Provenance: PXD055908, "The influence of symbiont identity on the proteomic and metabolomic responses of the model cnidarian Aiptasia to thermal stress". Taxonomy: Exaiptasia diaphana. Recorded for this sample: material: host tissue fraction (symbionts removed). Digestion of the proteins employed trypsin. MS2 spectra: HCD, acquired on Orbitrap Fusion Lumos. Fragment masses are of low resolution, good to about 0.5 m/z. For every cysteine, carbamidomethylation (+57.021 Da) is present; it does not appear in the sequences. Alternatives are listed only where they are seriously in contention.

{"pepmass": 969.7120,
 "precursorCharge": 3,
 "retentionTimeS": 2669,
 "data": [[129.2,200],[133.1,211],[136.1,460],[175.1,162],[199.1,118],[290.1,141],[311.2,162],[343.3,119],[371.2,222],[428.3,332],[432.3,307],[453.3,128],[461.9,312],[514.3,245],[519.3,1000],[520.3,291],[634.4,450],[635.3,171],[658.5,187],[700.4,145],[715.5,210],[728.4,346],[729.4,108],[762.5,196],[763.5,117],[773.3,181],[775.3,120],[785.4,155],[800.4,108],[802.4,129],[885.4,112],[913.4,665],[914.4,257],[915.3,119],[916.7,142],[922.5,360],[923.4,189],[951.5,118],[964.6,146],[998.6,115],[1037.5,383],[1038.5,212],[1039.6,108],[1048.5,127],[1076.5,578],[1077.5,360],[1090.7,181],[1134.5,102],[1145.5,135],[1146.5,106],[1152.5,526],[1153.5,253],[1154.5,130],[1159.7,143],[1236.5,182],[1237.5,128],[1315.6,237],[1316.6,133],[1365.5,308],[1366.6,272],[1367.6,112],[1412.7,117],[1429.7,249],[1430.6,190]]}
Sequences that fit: {"CN[-17.0265]LGYHGQYCEINYDDCKDSPCR": "70%"}
Measured neutral mass: 2906.114 Da
Annotated peaks:
133.1  a1
136.1  immonium Y
175.1  y1
343.3  a3
371.2  b3
428.3  b4
432.3  y3
461.9  y7^2+
519.3  y4
520.3  y4 13C
634.4  y5
635.3  y5 13C
658.5  y10^2+
715.5  y11^2+
728.4  b6
729.4  b6 13C
762.5  y6
763.5  y6 13C
773.3  y18^3+
785.4  b7
885.4  a8
913.4  b8
914.4  b8 13C
916.7  y14^2+ or y22^3+
922.5  y7
923.4  y7 13C
1037.5  y8
1038.5  y8 13C
1048.5  a9
1076.5  b9
1077.5  b9 13C
1090.7  y17^2+
1134.5  y9-H2O
1152.5  y9
1153.5  y9 13C
1236.5  b10
1237.5  b10 13C
1315.6  y10
1316.6  y10 13C
1365.5  b11
1366.6  b11 13C
1429.7  y11
1430.6  y11 13C